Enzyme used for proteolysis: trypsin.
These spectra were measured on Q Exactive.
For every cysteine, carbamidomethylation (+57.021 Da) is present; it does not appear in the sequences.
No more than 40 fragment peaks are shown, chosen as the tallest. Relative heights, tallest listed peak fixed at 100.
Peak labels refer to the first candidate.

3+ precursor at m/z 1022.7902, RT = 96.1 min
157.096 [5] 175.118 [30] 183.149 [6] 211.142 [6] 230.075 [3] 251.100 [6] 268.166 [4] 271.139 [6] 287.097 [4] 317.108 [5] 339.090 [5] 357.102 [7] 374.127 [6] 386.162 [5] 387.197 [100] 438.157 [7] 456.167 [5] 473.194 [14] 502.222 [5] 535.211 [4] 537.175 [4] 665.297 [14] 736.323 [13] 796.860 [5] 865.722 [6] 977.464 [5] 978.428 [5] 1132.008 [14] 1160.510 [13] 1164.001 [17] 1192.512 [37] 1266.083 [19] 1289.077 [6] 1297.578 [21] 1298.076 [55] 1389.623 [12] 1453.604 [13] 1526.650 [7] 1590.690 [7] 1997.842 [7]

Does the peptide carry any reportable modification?
Yes. To be listed: oxidation on M18.

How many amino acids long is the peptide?
27 residues in total.

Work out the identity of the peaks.
ion	m/z
y1	175.118
y3	387.197
y4	502.222
y6	736.323
y8	977.464
y12	1453.604
y13	1590.690
y19^2	1164.001
y20^2	1192.512
y22^2	1297.578
b2	157.096
b3	271.139
b4	386.162
b5	473.194
y12-64	1389.623
y19-64^2	1132.008
y20-64^2	1160.510
y22-17^2	1289.077
b5-17	456.167
internal PI-28	183.149
internal PI	211.142
internal ND	230.075
internal PIG	268.166
internal GND	287.097
internal NDS	317.108
internal GNDS	374.127
y22^2 13C	1298.076

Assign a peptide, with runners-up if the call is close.
VGNDSPIGPANQYYHAEM(ox)EQLAYDPDR (confidence 0.99)